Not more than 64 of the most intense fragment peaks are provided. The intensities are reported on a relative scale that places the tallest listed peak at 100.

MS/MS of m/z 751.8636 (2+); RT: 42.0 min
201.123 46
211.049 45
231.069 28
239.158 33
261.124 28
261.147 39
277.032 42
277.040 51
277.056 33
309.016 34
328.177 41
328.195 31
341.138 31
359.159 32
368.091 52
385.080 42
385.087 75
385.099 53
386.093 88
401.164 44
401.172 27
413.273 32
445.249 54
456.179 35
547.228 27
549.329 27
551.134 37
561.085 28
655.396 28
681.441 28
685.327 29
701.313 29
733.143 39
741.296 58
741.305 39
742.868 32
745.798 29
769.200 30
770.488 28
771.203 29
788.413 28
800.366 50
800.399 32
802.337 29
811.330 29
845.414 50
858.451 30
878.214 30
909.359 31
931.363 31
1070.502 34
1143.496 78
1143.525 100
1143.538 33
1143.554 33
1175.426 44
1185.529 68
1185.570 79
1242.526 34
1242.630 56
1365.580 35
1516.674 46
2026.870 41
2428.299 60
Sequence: VIDIEDDLDDVIE (prob. 0.90)
Modifications: none; Chemical formula: C64H103N13O28; Precursor mass error: +6.0 ppm; Bonds covered: 5 of 12; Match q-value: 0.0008; Organism: Homo sapiens; Order not fixed by the main ion series: V1-D3, I4-D6, L8-D10, I12-E13
Annotation:
ion	m/z
b10	1143.50
b7	800.37
y2	261.15
b11	1242.53
parent-H2O++	742.87
b3	328.20
b6	685.33

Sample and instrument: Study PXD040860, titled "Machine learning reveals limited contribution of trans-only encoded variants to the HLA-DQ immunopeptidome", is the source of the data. Organism: Homo sapiens. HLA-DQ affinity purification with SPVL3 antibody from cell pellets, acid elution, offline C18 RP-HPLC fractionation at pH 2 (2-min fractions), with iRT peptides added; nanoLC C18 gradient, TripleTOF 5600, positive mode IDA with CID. Undigested sample; no protease applied. Instrument used: TripleTOF 5600.